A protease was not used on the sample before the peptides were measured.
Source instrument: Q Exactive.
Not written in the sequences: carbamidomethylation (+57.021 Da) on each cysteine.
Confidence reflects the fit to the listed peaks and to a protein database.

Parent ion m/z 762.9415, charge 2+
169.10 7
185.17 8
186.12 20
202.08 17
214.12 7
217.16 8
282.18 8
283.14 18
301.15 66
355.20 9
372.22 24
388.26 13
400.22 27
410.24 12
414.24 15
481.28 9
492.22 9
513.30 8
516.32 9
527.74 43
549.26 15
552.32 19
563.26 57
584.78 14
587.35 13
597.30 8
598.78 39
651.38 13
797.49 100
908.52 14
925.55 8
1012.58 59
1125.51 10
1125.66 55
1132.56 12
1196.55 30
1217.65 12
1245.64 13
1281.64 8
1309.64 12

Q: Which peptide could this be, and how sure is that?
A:
1. VSNVLSQPLAQAAVK (prob. 0.99)

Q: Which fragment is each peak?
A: 797.49 -> y(8), 301.15 -> b(3), 1012.58 -> y(10), 1125.66 -> y(11), 400.22 -> b(4), 372.22 -> a(4), 186.12 -> int NV-CO, 552.32 -> int PLAQAA, 283.14 -> b(3)-H2O, 202.08 -> int SN, 414.24 -> int SNVL, 908.52 -> y(9)-NH3, 587.35 -> y(6), 388.26 -> y(4), 410.24 -> int QPLA, 481.28 -> int PLAQA, 516.32 -> y(5), 925.55 -> y(9), 282.18 -> int PLA, 513.30 -> b(5), 214.12 -> int NV, 169.10 -> b(2)-H2O

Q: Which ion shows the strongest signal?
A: It is y(8) at m/z 797.49: the last 8 residues (PLAQAAVK), charge 1+.

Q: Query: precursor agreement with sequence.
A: The expected m/z is 762.9408, making the error +0.9 ppm.

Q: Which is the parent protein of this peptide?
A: Dolichyl-diphosphooligosaccharide--protein glycosyltransferase subunit 2 (Rpn2, Q9DBG6, Mus musculus), residues 292 to 306.

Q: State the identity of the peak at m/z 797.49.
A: That's y(8) at m/z 797.49, in other words the last 8 residues (PLAQAAVK), charge 1+.